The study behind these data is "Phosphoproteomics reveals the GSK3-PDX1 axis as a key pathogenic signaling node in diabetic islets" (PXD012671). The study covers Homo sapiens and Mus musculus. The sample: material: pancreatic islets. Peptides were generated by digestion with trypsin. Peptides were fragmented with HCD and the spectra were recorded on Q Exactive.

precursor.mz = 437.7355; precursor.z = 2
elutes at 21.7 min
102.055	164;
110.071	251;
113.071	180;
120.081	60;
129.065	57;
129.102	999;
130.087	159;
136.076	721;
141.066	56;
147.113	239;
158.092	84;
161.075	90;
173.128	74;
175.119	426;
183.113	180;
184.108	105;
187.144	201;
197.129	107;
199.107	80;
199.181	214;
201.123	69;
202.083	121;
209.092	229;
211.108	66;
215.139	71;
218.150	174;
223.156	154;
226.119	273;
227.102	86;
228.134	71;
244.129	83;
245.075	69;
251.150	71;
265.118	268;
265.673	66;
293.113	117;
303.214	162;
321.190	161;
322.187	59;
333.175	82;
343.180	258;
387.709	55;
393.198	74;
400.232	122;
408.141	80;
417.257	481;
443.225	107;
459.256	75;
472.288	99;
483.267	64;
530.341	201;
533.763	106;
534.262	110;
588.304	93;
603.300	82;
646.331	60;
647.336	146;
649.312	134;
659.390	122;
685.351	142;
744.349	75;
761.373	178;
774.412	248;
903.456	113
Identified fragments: 147.113: y1, 218.150: y2, 333.175: y3, 647.336: y6, 761.373: y7, 228.134: b2, 129.102: y1-18, 130.087: y1-17, 201.123: y2-17, 744.349: y7-17, 211.108: b2-17
ID: LNSNLDAK (prob. 0.90)
Modifications: none; Molecular formula: C36H63N11O14; Calculated monoisotopic mass: 873.4556 Da; Intensity explained: 22%; Bonds covered: 5 of 7; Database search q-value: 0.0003; Source protein: Envoplakin (EVPL, Q92817); Location: 352-359; Measured neutral mass: 873.456 Da